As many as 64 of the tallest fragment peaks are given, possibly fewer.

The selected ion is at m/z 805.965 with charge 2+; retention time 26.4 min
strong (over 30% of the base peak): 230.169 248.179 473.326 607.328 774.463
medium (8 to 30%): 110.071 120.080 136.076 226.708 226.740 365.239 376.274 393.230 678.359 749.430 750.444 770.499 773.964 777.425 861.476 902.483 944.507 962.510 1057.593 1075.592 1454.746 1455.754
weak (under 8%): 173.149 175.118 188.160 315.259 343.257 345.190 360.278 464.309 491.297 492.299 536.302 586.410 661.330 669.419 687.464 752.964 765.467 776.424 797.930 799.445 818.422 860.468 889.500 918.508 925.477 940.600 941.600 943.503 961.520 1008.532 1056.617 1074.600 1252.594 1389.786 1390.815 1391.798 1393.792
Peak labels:
y1	376.274
y2	473.326
y3	586.410
y4	687.464
b1	393.230
b2	492.299
b3	607.328
b4	678.359
b5	777.425
y5-CH4SO	770.499
y7-CH4SO	940.600
b6-CH4SO	860.468
b7-CH4SO	961.520
b8-CH4SO	1074.600
a1	365.239
a2	464.309
a5	749.430
precursor-CH4SO++	773.964
Imm-Y	136.076
whole tag	230.169
a5 13C	750.444
y7-CH4SO 13C	941.600
Candidate peptides: {"[+229.1629]-YVDAVM[+15.9949]TIPK[+229.1629]": "high, 99%"}
Chemical formula: C68[13C]8H125N13[15N]2O20S
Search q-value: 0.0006
Neutral mass: 1609.915 Da

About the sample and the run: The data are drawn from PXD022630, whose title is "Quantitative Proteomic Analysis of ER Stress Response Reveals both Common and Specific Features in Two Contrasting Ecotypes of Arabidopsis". Organism(s): Arabidopsis thaliana. The sample: material: whole seedlings. Cleaved with trypsin. Data were collected with HCD fragmentation on Q Exactive.